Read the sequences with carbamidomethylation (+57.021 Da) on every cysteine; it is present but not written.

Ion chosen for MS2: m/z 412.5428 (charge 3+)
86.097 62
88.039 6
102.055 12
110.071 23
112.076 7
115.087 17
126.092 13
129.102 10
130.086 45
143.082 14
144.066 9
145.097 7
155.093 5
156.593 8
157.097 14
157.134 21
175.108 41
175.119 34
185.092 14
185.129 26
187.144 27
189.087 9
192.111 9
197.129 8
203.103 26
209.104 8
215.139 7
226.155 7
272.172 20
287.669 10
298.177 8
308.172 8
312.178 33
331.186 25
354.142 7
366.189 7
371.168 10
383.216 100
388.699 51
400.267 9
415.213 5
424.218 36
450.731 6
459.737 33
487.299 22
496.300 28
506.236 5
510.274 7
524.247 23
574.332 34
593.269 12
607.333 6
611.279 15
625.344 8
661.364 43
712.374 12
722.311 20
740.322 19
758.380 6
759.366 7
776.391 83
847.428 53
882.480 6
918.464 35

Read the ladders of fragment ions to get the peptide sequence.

Charge 3+ and m/z 412.5428 put the neutral mass of the precursor at 1234.607 Da.

y-ion series, C-terminus onward, starting at 19.018 (water plus a proton):
y1 175.119: +156.101 = R
y2 312.178: +137.059 = H
y3 383.216: +71.038 = A
y4 496.300: +113.084 = L/I
y5 625.344: +129.044 = E
y6 712.374: +87.030 = S
Final y -> MH+: 523.24 = a stretch that the mass alone does not identify

The b series goes from the N-terminus, and its starting value is a proton (1.007):
b ion 524.247: +523.240 = a stretch that the mass alone does not identify
b ion 611.279: +87.032 = S
b ion 740.322: +129.043 = E

Sequence with mass gaps: <gap 523.240>SELAHR. Mass does not tell L from I, so L stands for either.

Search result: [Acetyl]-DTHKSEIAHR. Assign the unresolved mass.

[Acetyl]-DTHK weighs 523.239, for the gap of 523.240.
The whole peptide comes to 1234.605 Da, against 1234.607 measured.

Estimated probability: 0.95
Fragment assignments: 175.119 = y1 | 312.178 = y2 | 156.593 = y2++ | 383.216 = y3 | 192.111 = y3++ | 496.300 = y4 | 625.344 = y5 | 712.374 = y6 | 524.247 = b4 | 611.279 = b5 | 740.322 = b6 | 366.189 = y3-NH3 | 607.333 = y5-H2O | 506.236 = b4-H2O | 593.269 = b5-H2O | 722.311 = b6-H2O | 86.097 = imm(L/I) | 88.039 = imm(D) | 102.055 = imm(E) | 110.071 = imm(H)